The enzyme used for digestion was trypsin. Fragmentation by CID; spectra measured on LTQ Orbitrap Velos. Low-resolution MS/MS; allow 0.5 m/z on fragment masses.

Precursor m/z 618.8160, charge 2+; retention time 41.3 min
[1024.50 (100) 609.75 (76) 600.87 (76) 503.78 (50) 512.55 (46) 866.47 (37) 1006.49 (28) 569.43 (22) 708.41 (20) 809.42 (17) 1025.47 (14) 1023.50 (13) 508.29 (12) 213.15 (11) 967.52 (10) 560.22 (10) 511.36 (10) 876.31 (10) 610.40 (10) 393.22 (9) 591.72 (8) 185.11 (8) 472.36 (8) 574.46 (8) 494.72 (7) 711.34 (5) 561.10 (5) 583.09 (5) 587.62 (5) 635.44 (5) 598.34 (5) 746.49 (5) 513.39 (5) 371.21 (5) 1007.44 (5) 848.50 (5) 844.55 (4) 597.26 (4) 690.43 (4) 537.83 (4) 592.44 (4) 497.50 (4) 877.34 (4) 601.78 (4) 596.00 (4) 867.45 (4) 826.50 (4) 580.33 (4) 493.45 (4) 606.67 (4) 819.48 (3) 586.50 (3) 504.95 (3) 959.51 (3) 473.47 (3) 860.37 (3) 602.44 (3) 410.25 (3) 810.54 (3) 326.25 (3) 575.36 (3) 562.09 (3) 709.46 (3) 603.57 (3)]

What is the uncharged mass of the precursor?
1235.617 Da, which is the difference m/z − 1.00728 multiplied by 2.

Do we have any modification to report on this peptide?
No, none.

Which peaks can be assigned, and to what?
y3 +SMR (393.22); y4 +D (508.29); y6 +SL (708.41); y7 +T (809.42); y8 +G (866.47); y9 +T (967.52); y10 +G (1024.50); y10²⁺ (512.55); y11²⁺ +I (569.43); b2 +VI (213.15); b4 +GT (371.21); b9 (844.55); y6-H2O (690.43); y8-H2O (848.50); y10-H2O (1006.49); y10-H2O²⁺ (503.78); b5-H2O (410.25); b6-H2O (511.36); b7-H2O (598.34); b9-H2O (826.50); a2 (185.11); prec-H2O²⁺ (609.75); y6 iso1 (709.46); y7 iso1 (810.54); y8 iso1 (867.45); y10 iso1 (1025.47)

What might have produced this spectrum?
VIGTGTSLDSMR [confident, 99%]

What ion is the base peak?
mz=1024.50; ion=y10; description=the last 10 residues (GTGTSLDSMR), charge 1+

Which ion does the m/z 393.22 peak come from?
The identity of the m/z 393.22 peak is y3: the last 3 residues (SMR), charge 1+.

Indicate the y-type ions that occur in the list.
y3, y4, y6, y7, y8, y9, y10 and y11.